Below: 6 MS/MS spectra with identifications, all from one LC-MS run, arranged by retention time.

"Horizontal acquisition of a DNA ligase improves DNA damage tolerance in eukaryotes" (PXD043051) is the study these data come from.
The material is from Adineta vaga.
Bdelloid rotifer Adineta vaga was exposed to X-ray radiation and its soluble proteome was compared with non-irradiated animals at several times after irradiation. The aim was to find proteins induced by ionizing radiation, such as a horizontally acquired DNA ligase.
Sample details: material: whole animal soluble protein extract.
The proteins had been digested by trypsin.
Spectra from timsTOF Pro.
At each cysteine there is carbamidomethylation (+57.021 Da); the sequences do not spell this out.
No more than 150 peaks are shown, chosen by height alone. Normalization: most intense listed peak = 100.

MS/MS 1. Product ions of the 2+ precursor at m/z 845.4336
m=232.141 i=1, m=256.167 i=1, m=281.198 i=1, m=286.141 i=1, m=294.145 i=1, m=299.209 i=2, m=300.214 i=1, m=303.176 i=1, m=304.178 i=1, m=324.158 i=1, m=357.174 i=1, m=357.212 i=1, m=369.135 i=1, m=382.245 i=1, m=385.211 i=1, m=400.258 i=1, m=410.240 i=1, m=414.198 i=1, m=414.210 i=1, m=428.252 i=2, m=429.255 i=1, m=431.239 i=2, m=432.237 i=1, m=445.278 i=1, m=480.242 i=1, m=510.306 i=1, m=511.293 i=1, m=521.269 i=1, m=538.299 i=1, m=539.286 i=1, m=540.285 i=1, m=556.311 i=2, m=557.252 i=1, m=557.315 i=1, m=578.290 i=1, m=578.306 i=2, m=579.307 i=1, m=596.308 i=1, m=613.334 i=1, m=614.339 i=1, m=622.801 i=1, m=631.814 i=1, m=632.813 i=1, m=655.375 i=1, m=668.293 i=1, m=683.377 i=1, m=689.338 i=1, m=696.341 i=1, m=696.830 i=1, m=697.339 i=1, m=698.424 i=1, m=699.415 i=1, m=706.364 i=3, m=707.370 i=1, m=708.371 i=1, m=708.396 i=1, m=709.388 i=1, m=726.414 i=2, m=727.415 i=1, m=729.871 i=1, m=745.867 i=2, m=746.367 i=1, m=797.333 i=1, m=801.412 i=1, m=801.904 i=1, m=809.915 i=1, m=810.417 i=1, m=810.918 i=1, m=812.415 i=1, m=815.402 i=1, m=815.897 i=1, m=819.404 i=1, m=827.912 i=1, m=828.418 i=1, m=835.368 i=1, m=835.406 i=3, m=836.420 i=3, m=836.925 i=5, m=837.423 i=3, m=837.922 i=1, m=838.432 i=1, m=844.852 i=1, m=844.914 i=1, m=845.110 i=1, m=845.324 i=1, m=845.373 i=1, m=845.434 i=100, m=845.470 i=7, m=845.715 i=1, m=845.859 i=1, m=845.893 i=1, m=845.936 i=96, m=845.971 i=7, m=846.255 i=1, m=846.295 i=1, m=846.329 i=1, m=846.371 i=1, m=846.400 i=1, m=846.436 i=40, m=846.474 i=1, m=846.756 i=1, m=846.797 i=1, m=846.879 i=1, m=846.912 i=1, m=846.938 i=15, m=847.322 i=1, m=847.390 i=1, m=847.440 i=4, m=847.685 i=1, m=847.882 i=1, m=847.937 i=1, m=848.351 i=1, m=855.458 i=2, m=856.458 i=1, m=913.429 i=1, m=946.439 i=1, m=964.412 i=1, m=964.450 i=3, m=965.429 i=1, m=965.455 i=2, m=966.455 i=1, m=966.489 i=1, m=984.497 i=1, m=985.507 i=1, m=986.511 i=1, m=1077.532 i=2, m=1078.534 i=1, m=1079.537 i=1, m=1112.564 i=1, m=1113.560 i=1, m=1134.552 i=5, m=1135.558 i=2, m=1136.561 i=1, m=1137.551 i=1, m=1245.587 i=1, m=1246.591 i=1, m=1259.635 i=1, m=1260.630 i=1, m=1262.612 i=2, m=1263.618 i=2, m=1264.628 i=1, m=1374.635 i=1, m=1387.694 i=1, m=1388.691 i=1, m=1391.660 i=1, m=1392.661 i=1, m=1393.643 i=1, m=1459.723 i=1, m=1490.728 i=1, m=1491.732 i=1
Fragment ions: 232.141 (y2 +GR) | 303.176 (y3 +A) | 431.239 (y4 +Q) | 578.306 (y5 +F) | 706.364 (y6 +Q) | 835.406 (y7 +E) | 964.450 (y8 +E) | 1077.532 (y9 +L) | 1134.552 (y10 +G) | 1262.612 (y11 +Q) | 631.814 (y11^2) | 1391.660 (y12 +E) | 696.341 (y12^2) | 1490.728 (y13 +V) | 745.867 (y13^2) | 809.915 (y14^2 +K) | 299.209 (b3 +AKV) | 428.252 (b4 +E) | 556.311 (b5 +Q) | 613.334 (b6 +G) | 726.414 (b7 +L) | 855.458 (b8 +E) | 984.497 (b9 +E) | 1112.564 (b10 +Q) | 1259.635 (b11 +F) | 1387.694 (b12 +Q) | 729.871 (b13^2 +A) | 414.210 (y4-17) | 689.338 (y6-17) | 946.439 (y8-18) | 1245.587 (y11-17) | 622.801 (y11-18^2) | 1374.635 (y12-17) | 801.412 (y14-17^2) | 281.198 (b3-18) | 410.240 (b4-18) | 538.299 (b5-18) | 539.286 (b5-17) | 596.308 (b6-17) | 708.396 (b7-18) | 709.388 (b7-17) | 966.489 (b9-18) | 400.258 (a4) | 698.424 (a7) | 836.420 (p-18^2) | 836.925 (p-17^2) | 845.434 (p^2) | 357.212 (int KVE) | 414.198 (int VEQG) | 300.214 (b3 M+1) | 304.178 (y3 M+1) | 429.255 (b4 M+1) | 540.285 (b5-17 M+1) | 557.315 (b5 M+1) | 579.307 (y5 M+1) | 614.339 (b6 M+1) | 707.370 (y6 M+1) | 708.371 (y6 M+2) | 727.415 (b7 M+1) | 746.367 (y13^2 M+1) | 810.417 (y14^2 M+1) | 810.918 (y14^2 M+2) | 837.423 (p-17^2 M+1) | 837.922 (p-17^2 M+2) | 838.432 (p-17^2 M+3) | 856.458 (b8 M+1) | 965.455 (y8 M+1) | 966.455 (y8 M+2) | 985.507 (b9 M+1) | 986.511 (b9 M+2) | 1078.534 (y9 M+1) | 1079.537 (y9 M+2) | 1113.560 (b10 M+1) | 1135.558 (y10 M+1) | 1136.561 (y10 M+2) | 1246.591 (y11-17 M+1) | 1260.630 (b11 M+1) | 1263.618 (y11 M+1) | 1264.628 (y11 M+2) | 1388.691 (b12 M+1) | 1392.661 (y12 M+1) | 1491.732 (y13 M+1)
Match: AKVEQGLEEQFQAGR
Assignment confidence: secure, 99%

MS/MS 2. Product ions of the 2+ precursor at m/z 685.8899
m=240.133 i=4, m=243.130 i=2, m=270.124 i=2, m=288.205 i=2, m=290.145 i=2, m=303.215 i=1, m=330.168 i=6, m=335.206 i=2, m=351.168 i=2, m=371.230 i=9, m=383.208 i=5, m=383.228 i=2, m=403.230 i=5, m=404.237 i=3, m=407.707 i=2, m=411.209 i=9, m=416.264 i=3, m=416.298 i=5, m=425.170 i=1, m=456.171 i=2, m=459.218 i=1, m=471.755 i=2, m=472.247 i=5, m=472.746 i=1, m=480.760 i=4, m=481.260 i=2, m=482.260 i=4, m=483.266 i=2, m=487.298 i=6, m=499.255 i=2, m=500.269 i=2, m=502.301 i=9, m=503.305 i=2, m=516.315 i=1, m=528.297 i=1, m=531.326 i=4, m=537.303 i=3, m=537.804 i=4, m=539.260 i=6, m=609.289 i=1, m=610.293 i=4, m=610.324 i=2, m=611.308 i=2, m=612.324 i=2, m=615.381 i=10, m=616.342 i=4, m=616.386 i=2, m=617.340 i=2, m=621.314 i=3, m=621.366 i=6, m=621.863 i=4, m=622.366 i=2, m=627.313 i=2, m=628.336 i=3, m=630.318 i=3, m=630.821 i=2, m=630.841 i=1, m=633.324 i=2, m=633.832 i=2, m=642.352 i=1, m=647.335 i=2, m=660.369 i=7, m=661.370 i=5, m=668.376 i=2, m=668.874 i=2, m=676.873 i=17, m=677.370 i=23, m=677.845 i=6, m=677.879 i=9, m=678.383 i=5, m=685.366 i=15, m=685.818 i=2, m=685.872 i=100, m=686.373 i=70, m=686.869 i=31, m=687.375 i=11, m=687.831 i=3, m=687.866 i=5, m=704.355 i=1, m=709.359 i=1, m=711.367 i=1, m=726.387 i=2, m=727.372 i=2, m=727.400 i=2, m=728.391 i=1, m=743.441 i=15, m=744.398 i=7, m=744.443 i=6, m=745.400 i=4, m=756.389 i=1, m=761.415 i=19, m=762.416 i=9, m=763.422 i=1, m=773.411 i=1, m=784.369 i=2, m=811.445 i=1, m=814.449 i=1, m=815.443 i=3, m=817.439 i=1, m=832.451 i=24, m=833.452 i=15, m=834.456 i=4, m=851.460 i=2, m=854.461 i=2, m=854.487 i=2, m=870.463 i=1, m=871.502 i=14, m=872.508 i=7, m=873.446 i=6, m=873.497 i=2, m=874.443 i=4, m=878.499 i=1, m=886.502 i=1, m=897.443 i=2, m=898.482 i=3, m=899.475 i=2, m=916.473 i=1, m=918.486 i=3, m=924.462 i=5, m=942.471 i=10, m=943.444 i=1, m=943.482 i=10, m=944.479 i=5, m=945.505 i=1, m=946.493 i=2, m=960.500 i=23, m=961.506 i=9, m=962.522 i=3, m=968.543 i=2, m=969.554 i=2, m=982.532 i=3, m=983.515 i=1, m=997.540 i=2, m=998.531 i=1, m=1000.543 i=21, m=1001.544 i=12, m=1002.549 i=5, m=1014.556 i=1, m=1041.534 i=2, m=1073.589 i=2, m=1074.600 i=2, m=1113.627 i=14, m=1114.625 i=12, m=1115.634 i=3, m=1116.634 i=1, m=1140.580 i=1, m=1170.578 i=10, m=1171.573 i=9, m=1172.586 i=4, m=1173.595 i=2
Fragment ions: 290.145 (y2 +DR) | 403.230 (y3 +L) | 502.301 (y4 +V) | 615.381 (y5 +L) | 743.441 (y6 +Q) | 871.502 (y7 +Q) | 1000.543 (y8 +E) | 1113.627 (y9 +I) | 621.366 (y10^2 +K) | 371.230 (b3 +EKI) | 500.269 (b4 +E) | 628.336 (b5 +Q) | 756.389 (b6 +Q) | 968.543 (b8 +LV) | 982.532 (y8-18) | 983.515 (y8-17) | 240.133 (b2-18) | 482.260 (b4-18) | 610.324 (b5-18) | 611.308 (b5-17) | 851.460 (b7-18) | 728.391 (a6) | 676.873 (p-18^2) | 677.370 (p-17^2) | 499.255 (int IEQQ) | 404.237 (y3 M+1) | 483.266 (b4-18 M+1) | 503.305 (y4 M+1) | 616.386 (y5 M+1) | 621.863 (y10^2 M+1) | 622.366 (y10^2 M+2) | 744.443 (y6 M+1) | 872.508 (y7 M+1) | 969.554 (b8 M+1) | 1001.544 (y8 M+1) | 1002.549 (y8 M+2) | 1114.625 (y9 M+1) | 1115.634 (y9 M+2) | 1116.634 (y9 M+3)
Match: EKIEQQLVLDR
Assignment confidence: secure, 99%

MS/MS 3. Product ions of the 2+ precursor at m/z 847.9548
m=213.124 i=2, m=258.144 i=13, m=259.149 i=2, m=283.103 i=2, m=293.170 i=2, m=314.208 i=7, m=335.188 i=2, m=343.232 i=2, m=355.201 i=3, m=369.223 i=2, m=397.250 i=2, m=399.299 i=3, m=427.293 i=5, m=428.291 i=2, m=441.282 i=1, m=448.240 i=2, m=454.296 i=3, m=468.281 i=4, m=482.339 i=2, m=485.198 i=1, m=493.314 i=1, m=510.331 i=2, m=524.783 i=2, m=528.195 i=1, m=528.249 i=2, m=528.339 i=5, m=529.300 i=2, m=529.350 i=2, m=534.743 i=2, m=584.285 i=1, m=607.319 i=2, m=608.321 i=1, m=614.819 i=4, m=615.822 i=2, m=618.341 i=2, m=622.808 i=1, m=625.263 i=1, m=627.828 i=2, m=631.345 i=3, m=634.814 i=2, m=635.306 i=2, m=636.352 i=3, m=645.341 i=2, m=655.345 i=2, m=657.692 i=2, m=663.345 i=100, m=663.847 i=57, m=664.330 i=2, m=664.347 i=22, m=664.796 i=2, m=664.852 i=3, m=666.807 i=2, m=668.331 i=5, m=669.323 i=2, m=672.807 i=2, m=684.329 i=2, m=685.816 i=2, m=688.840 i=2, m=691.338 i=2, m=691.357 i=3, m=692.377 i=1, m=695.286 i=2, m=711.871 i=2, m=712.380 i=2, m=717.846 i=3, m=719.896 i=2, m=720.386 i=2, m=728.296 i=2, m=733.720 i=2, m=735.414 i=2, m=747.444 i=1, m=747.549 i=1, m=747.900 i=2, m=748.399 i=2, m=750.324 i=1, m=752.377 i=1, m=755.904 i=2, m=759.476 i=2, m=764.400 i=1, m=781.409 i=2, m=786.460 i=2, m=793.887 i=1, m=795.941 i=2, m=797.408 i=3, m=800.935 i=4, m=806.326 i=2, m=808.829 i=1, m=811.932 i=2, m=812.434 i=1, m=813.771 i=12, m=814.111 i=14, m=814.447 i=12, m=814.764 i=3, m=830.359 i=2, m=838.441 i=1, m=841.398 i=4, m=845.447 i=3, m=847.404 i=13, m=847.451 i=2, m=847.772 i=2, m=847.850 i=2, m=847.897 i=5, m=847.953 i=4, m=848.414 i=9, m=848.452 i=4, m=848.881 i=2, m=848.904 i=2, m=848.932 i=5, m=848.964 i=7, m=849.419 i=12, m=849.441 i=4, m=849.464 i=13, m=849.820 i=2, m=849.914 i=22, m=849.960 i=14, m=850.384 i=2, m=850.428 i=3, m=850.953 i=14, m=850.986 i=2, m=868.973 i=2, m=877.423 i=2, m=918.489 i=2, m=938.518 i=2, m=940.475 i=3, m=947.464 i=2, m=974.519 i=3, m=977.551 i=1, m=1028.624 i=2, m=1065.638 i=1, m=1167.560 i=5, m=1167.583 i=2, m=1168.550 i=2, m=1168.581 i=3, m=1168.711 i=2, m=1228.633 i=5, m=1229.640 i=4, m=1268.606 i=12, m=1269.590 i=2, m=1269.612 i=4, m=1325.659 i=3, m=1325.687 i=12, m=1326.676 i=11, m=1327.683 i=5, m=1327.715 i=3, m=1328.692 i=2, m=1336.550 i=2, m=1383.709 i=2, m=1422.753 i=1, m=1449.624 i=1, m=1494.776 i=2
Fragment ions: 448.240 (y4) | 668.331 (y6 +GY) | 781.409 (y7 +I) | 838.441 (y8 +G) | 1167.560 (y12) | 584.285 (y12^2) | 1268.606 (y13 +T) | 634.814 (y13^2) | 691.357 (y14^2 +I) | 1494.776 (y15 +L) | 747.900 (y15^2) | 314.208 (b3 +TVL) | 427.293 (b4 +I) | 528.339 (b5 +T) | 510.331 (b5-18) | 399.299 (a4) | 847.953 (p^2) | 748.399 (y15^2 M+1) | 848.452 (p^2 M+1) | 1269.612 (y13 M+1)
Match: TVLITGGNTGIGYETAK
Assignment confidence: probable, 90%

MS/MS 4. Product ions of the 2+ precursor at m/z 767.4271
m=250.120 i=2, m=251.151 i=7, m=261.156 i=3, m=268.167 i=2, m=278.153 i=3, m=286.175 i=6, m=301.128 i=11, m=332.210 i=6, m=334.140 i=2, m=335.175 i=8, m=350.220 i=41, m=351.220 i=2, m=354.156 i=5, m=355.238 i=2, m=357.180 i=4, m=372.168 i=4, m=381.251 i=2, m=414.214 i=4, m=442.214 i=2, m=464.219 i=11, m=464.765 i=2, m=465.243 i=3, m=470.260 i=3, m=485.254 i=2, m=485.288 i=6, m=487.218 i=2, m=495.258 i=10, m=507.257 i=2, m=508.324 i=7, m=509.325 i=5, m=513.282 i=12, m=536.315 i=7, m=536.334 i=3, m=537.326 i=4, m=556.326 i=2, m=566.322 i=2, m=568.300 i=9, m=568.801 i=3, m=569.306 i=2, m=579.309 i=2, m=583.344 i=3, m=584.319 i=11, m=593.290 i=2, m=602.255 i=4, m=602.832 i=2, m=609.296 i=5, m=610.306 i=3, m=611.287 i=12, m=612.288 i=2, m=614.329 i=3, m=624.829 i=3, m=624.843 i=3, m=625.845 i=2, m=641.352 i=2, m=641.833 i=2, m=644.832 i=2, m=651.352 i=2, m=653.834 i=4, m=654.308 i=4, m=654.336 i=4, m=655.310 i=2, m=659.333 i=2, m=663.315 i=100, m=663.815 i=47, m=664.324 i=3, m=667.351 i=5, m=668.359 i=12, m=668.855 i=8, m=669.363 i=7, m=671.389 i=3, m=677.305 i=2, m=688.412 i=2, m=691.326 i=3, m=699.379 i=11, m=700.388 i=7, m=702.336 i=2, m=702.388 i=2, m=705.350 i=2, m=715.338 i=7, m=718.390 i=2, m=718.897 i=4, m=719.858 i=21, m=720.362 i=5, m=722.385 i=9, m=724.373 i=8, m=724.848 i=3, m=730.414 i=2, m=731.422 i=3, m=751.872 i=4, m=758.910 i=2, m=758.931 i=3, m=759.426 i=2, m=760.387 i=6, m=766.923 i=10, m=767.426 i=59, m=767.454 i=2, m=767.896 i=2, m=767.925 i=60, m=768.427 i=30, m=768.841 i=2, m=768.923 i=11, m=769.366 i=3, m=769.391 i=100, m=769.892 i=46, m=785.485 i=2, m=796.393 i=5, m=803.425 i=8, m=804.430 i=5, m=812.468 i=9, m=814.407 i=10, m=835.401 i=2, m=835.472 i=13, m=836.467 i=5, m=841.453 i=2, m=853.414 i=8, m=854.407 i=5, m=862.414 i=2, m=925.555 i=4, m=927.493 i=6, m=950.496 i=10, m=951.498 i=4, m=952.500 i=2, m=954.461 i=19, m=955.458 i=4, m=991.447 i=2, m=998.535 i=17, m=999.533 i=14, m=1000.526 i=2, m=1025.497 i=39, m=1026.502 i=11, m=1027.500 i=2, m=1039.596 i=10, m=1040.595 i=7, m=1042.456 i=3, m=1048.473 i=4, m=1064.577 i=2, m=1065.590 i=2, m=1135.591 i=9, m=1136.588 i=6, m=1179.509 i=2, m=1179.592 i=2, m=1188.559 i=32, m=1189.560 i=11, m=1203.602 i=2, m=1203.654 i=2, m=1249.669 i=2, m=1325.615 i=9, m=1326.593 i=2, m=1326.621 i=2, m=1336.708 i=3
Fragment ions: 261.156 (y2 +NK) | 495.258 (y4 +YA) | 609.296 (y5 +N) | 722.385 (y6 +L) | 835.472 (y7 +L) | 998.535 (y8 +Y) | 1135.591 (y9 +H) | 568.300 (y9^2) | 624.843 (y10^2 +L) | 668.359 (y11^2 +S) | 286.175 (b3 +VVS) | 536.315 (b5 +LH) | 699.379 (b6 +Y) | 812.468 (b7 +L) | 925.555 (b8 +L) | 1039.596 (b9 +N) | 705.350 (y6-17) | 268.167 (b3-18) | 381.251 (b4-18) | 508.324 (a5) | 671.389 (a6) | 758.910 (p-17^2) | 767.426 (p^2) | 568.801 (y9^2 M+1) | 569.306 (y9^2 M+2) | 668.855 (y11^2 M+1) | 700.388 (b6 M+1) | 767.925 (p^2 M+1) | 768.427 (p^2 M+2) | 768.923 (p^2 M+3) | 999.533 (y8 M+1) | 1040.595 (b9 M+1) | 1136.588 (y9 M+1)
Match: VVSLHYLLNYANK
Assignment confidence: secure, 99%

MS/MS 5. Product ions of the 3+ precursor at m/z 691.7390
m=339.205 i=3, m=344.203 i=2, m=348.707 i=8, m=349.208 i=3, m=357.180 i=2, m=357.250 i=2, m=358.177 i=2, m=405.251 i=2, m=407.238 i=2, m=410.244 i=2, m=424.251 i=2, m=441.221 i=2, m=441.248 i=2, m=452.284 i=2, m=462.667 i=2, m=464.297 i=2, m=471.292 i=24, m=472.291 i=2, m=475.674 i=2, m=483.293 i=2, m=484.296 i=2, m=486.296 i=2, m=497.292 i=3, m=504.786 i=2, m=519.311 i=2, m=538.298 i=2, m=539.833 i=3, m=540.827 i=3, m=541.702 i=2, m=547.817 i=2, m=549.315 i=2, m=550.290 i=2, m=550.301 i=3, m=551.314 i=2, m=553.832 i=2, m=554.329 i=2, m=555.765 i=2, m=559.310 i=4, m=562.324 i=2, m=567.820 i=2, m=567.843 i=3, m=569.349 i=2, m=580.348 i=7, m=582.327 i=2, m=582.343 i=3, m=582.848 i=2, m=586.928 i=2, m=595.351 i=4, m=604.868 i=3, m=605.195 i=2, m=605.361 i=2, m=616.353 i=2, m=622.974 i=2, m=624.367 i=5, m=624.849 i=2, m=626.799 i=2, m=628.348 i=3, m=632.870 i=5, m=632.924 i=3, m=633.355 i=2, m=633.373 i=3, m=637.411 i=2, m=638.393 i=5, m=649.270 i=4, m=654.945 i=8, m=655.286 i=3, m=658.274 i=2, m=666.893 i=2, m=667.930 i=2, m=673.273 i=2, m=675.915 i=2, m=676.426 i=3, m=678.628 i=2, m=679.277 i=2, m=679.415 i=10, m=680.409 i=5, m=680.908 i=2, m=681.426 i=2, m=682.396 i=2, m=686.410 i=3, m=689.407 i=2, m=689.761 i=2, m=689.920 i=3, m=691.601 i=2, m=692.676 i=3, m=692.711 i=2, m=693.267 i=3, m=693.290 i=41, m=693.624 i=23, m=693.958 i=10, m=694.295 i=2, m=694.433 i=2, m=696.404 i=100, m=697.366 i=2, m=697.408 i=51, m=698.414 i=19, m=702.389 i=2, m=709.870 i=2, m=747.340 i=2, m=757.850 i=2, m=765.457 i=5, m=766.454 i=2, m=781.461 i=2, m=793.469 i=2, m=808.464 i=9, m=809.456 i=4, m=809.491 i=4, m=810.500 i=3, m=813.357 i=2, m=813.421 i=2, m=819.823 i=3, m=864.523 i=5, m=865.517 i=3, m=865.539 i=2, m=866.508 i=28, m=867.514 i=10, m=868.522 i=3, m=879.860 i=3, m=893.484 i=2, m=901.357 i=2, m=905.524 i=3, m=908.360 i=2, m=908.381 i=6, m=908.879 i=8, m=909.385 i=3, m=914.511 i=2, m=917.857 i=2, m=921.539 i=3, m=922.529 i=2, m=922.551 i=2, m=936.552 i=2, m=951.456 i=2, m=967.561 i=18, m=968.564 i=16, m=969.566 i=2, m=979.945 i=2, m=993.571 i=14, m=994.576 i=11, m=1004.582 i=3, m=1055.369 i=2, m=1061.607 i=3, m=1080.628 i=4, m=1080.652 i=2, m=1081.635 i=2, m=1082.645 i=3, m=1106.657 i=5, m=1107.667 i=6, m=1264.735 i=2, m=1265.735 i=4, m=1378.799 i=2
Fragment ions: 471.292 (y4) | 696.404 (y6 +PQ) | 348.707 (y6^2) | 809.491 (y7 +L) | 405.251 (y7^2) | 866.508 (y8 +G) | 967.561 (y9 +T) | 1080.628 (y10 +I) | 540.827 (y10^2) | 637.411 (b6) | 765.457 (b7 +Q) | 864.523 (b8 +V) | 993.571 (b9 +E) | 497.292 (b9^2) | 1106.657 (b10 +I) | 553.832 (b10^2) | 1264.735 (b12 +TG) | 632.870 (b12^2) | 689.407 (b13^2 +L) | 914.511 (b17^2) | 582.327 (y5-17) | 424.251 (b8-17^2) | 595.351 (b11-18^2) | 680.409 (b13-18^2) | 905.524 (b17-18^2) | 339.205 (int PLQ) | 357.180 (int QVE) | 452.284 (int PLQL) | 483.293 (int LQLQ) | 550.301 (int PQPQV) | 580.348 (int PLQLQ) | 679.415 (int PLQLQV) | 349.208 (y6^2 M+1) | 554.329 (b10^2 M+1) | 633.373 (b12^2 M+1) | 680.908 (b13-18^2 M+1) | 697.408 (y6 M+1) | 698.414 (y6 M+2) | 766.454 (b7 M+1) | 810.500 (y7 M+1) | 867.514 (y8 M+1) | 868.522 (y8 M+2) | 968.564 (y9 M+1) | 969.566 (y9 M+2) | 994.576 (b9 M+1) | 1081.635 (y10 M+1) | 1082.645 (y10 M+2) | 1107.667 (b10 M+1)
Match: GKPLQLQVEITGLPQPQVK
Assignment confidence: secure, 99%

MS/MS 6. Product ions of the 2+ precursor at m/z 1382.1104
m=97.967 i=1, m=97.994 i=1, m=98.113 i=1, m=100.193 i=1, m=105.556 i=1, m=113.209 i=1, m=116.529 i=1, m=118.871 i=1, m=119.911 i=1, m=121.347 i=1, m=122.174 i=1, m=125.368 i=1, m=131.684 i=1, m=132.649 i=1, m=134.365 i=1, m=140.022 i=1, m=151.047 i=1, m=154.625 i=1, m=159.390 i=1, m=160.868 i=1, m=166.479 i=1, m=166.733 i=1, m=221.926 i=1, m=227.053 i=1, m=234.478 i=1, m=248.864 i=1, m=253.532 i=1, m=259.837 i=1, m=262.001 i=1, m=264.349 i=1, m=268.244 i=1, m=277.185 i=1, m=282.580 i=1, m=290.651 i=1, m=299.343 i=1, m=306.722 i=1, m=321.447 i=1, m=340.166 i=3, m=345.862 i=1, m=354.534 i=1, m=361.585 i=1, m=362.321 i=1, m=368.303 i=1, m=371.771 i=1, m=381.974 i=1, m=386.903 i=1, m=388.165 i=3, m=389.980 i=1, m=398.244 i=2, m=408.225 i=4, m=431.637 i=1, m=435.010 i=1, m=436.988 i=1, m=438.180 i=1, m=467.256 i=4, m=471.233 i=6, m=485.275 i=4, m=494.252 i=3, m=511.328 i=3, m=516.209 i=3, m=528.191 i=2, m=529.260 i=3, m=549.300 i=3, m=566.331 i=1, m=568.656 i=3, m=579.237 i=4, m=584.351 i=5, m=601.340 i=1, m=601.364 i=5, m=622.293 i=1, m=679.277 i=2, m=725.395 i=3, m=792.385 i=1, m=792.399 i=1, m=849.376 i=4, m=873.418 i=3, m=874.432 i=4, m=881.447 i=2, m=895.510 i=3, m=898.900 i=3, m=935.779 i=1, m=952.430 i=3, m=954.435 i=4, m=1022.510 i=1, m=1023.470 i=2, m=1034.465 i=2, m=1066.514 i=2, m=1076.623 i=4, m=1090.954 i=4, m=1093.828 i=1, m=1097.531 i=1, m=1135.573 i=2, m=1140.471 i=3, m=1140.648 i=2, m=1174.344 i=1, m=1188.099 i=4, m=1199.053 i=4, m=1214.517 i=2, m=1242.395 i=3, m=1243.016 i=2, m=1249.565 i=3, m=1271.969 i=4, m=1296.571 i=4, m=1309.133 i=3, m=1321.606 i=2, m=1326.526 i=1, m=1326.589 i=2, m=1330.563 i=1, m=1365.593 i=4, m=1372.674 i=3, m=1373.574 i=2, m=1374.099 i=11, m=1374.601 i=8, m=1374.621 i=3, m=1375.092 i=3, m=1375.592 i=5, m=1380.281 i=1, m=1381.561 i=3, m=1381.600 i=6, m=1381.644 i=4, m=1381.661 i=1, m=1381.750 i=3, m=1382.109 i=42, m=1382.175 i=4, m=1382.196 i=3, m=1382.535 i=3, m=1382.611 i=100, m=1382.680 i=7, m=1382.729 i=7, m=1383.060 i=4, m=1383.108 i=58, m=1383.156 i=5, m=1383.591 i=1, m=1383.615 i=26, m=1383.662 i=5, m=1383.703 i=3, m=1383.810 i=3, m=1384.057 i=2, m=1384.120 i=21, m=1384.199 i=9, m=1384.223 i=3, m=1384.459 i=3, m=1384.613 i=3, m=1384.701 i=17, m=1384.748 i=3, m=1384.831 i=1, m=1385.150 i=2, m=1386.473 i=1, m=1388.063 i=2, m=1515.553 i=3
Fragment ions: 622.293 (y5) | 792.399 (y7 +GL) | 952.430 (y8 +C) | 1023.470 (y9 +A) | 1330.563 (y11 +CF) | 1296.571 (y22^2) | 398.244 (b4) | 485.275 (b5 +S) | 584.351 (b6 +V) | 467.256 (b5-18) | 566.331 (b6-18) | 873.418 (b8-18) | 1373.574 (p-17^2) | 1382.109 (p^2)
Match: NGLLSVCFNQDANCFACGLENGFR
Assignment confidence: probable, 90%